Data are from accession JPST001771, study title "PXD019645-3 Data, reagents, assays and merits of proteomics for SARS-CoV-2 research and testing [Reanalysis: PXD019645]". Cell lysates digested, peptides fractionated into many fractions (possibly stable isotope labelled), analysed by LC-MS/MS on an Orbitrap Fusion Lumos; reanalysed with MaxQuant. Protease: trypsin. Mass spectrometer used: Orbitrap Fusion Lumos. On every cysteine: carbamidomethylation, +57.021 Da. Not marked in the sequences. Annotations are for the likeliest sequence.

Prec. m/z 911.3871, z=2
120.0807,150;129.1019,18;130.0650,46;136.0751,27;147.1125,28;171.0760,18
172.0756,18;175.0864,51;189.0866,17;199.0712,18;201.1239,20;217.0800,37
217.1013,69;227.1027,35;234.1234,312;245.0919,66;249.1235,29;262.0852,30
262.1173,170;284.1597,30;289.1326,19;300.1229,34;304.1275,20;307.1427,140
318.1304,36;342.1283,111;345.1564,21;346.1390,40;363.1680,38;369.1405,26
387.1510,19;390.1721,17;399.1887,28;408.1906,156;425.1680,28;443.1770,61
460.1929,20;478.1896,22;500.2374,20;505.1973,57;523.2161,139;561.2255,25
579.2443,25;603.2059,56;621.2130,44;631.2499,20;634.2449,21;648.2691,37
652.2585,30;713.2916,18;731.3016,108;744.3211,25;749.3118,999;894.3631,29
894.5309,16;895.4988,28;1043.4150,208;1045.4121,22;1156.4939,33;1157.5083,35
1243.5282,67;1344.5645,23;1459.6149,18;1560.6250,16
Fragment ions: {"147.1125": "y1 +K", "307.1427": "y2 +C", "408.1906": "y3 +T", "523.2161": "y4 +D", "652.2585": "y5 +E", "749.3118": "y6 +P", "1043.4150": "y8 +MY", "1156.4939": "y9 +L", "1243.5282": "y10 +S", "1344.5645": "y11 +T", "1459.6149": "y12 +D", "262.1173": "b2 +NF", "363.1680": "b3 +T", "478.1896": "b4 +D", "579.2443": "b5 +T", "129.1019": "y1-18", "289.1326": "y2-18", "634.2449": "y5-18", "731.3016": "y6-18", "894.3631": "y7-18", "245.0919": "b2-17", "345.1564": "b3-18", "346.1390": "b3-17", "561.2255": "b5-18", "234.1234": "a2", "171.0760": "int. TS-18", "189.0866": "int. TS", "199.0712": "int. TD-18", "201.1239": "int. SL", "217.0800": "int. TD", "227.1027": "int. PE", "249.1235": "int. FT", "262.0852": "int. TC", "318.1304": "int. TDT", "342.1283": "int. PED", "443.1770": "int. PEDT", "603.2059": "int. PEDTC", "120.0807": "immonium F", "136.0751": "immonium Y"}
Candidate: NFTDTSLMYPEDTCK (confident, 99%)
Modified residues: only the fixed ones
Monoisotopic mass: 1820.7597 Da
Mass error: -0.0 ppm
Bond coverage: 12 of 14
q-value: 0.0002
Observed mass: 1820.760 Da
Order taken from the database: N1-F2, M8-Y9